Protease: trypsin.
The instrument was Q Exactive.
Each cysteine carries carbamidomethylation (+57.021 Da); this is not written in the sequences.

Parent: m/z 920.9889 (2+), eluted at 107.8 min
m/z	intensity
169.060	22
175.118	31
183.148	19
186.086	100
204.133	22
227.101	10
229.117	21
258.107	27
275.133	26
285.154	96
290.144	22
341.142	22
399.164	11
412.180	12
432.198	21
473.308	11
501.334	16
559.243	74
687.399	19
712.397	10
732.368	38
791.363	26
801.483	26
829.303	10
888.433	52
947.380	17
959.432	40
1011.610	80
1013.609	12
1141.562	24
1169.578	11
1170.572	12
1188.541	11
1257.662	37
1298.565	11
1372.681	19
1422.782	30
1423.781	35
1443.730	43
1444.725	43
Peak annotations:
ion	m/z
y2 +GK	204.133
y5 +LAL	501.334
y7 +GE	687.399
y13	1257.662
y14 +D	1372.681
y15 +A	1443.730
b2 +GQ	186.086
b3 +V	285.154
b2-NH3	169.060
internal ADGP	341.142
y15 isotope	1444.725
Assignment: GQVIADGPSTDLGELALGK, probability 0.90
PTMs: none
Calculated monoisotopic mass: 1839.9578 Da
Precursor mass error: +3.0 ppm
Matched intensity: 37%
Bonds covered: 8 of 18
Measured neutral mass: 1839.963 Da
Stretches of unproven order: G1-Q2, G7-L12, G13-E14, L15-L17, G18-K19